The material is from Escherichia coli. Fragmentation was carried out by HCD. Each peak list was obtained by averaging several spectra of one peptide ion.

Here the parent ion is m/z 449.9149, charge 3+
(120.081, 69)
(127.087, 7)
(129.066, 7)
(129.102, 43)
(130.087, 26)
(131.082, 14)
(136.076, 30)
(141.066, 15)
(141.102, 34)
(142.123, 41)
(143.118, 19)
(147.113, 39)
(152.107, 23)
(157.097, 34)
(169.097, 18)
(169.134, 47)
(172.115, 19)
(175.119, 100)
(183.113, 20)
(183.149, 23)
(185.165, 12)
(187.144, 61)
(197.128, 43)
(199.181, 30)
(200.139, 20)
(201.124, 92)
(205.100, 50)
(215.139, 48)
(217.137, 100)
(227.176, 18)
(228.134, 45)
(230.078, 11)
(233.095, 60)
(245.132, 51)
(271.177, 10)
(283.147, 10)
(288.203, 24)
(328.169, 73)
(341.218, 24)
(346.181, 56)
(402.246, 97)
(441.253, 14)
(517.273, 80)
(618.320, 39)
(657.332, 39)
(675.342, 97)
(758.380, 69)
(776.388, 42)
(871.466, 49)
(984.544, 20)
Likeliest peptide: LTMLLTGTDNIR
Confidence in the match: secure, 99%
Alternative assignments: n/a
Formula: C57H102N16O19S
Calculated mass: 1346.7228 Da
Intensity explained: 67%
Bond coverage: 9 of 11
From protein: Aspartate--tRNA ligase (aspS, P21889)
Position in protein: 538-549
Stretches of unproven order: L1-T2
Ions assigned:
y1 175.12
a2 187.14
b2-H2O 197.13
LL-CO internal 199.18
NI-CO internal 200.14
TM-CO internal 205.10
b2 215.14
ML-CO internal 217.14
LL internal 227.18
NI internal 228.13
DN internal 230.08
TM internal 233.10
ML internal 245.13
y2-NH3 271.18
y2 288.20
b3-H2O 328.17
b3 346.18
y3 402.25
b4-H2O 441.25
y4 517.27
y5 618.32
y6-H2O 657.33
y6 675.34
y7-H2O 758.38
y7 776.39
y8-H2O 871.47
y9-H2O 984.54